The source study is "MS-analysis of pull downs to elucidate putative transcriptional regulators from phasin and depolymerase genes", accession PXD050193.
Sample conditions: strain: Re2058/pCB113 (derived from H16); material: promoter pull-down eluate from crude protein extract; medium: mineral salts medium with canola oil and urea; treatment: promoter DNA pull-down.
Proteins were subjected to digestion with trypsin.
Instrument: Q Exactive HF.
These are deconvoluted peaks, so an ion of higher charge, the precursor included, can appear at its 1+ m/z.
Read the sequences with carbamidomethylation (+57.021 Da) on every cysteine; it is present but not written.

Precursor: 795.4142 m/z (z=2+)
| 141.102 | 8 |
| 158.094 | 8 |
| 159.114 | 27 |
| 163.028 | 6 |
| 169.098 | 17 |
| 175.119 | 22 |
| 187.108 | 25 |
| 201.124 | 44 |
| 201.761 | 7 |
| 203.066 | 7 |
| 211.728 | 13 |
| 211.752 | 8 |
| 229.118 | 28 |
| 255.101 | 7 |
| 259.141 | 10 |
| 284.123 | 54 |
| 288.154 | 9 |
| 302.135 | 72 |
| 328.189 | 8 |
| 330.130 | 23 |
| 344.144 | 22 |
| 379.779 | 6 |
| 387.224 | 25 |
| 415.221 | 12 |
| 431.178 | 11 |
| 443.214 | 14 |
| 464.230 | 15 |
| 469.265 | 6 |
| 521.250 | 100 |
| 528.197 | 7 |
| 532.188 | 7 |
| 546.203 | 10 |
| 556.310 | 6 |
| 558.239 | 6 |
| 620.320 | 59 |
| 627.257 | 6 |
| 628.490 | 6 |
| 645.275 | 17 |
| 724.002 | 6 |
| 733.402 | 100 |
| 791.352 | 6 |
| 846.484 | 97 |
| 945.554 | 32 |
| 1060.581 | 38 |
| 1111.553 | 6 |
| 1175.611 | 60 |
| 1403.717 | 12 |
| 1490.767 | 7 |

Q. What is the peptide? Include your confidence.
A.
1) VSDIDDVILVGGMTR, probability 0.99

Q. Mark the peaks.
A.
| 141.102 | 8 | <none>
| 158.094 | 8 | <y1-NH3>
| 159.114 | 27 | <a2>
| 163.028 | 6 | <none>
| 169.098 | 17 | <b2-H2O>
| 175.119 | 22 | <y1>
| 187.108 | 25 | <b2>
| 201.124 | 44 | <DI-CO internal>
| 201.761 | 7 | <none>
| 203.066 | 7 | <SD internal>
| 211.728 | 13 | <none>
| 211.752 | 8 | <none>
| 229.118 | 28 | <DI internal>
| 255.101 | 7 | <none>
| 259.141 | 10 | <y2-NH3>
| 284.123 | 54 | <b3-H2O>
| 288.154 | 9 | <none>
| 302.135 | 72 | <b3>
| 328.189 | 8 | <DVI internal>
| 330.130 | 23 | <DDV internal>
| 344.144 | 22 | <DID internal>
| 379.779 | 6 | <none>
| 387.224 | 25 | <a4>
| 415.221 | 12 | <b4>
| 431.178 | 11 | <SDID internal>
| 443.214 | 14 | <IDDV internal>
| 464.230 | 15 | <y4>
| 469.265 | 6 | <none>
| 521.250 | 100 | <y5>
| 528.197 | 7 | <none>
| 532.188 | 7 | <none>
| 546.203 | 10 | <none>
| 556.310 | 6 | <none>
| 558.239 | 6 | <none>
| 620.320 | 59 | <y6>
| 627.257 | 6 | <b6-H2O>
| 628.490 | 6 | <none>
| 645.275 | 17 | <b6>
| 724.002 | 6 | <none>
| 733.402 | 100 | <y7>
| 791.352 | 6 | <none>
| 846.484 | 97 | <y8>
| 945.554 | 32 | <y9>
| 1060.581 | 38 | <y10>
| 1111.553 | 6 | <none>
| 1175.611 | 60 | <y11>
| 1403.717 | 12 | <y13>
| 1490.767 | 7 | <y14>

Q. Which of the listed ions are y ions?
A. y1, y4, y5, y6, y7, y8, y9, y10, y11, y13 and y14.